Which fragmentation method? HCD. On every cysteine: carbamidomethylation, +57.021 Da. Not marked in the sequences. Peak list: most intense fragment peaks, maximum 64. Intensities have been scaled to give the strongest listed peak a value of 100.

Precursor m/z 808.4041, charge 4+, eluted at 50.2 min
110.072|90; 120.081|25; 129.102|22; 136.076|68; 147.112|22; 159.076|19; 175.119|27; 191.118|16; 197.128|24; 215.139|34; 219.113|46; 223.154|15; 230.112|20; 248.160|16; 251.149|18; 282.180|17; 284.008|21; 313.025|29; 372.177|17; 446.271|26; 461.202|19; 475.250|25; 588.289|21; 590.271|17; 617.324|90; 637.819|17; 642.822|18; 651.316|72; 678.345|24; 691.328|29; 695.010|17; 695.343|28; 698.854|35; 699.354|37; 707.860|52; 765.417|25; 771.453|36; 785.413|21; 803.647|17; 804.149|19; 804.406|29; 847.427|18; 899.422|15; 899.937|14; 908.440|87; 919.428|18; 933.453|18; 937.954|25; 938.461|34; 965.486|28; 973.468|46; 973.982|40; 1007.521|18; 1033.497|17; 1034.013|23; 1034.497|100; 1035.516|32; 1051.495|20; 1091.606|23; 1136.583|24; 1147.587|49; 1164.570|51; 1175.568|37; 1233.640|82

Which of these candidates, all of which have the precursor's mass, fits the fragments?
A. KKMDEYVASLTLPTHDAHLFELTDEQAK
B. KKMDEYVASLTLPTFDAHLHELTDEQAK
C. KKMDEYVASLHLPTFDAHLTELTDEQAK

The answer is C, KKMDEYVASLHLPTFDAHLTELTDEQAK.

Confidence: very high
Peak annotations: 110.072 imm(H) | 120.081 imm(F) | 129.102 b2++ | 136.076 imm(Y) | 147.112 y1+ | 159.076 internal AS | 197.128 internal LT-H2O | 215.139 internal LT | 223.154 internal LH-CO | 251.149 internal LH | 461.202 internal PTFD | 475.250 y4+ | 590.271 y5+ | 642.822 y11++ | 678.345 y12++ | 691.328 y6+ | 695.343 b18+++ | 699.354 b12-H2O++ | 804.149 prec-NH3++++ | 804.406 y7+ | 847.427 b22+++ | 899.422 y16-H2O++ | 899.937 y16-NH3++ | 908.440 y16++ | 933.453 y8+ | 938.461 b16++ | 965.486 b8+ | 973.982 b17++ | 1033.497 y18++ | 1034.013 b18-NH3++ | 1034.497 y9+ | 1147.587 y10+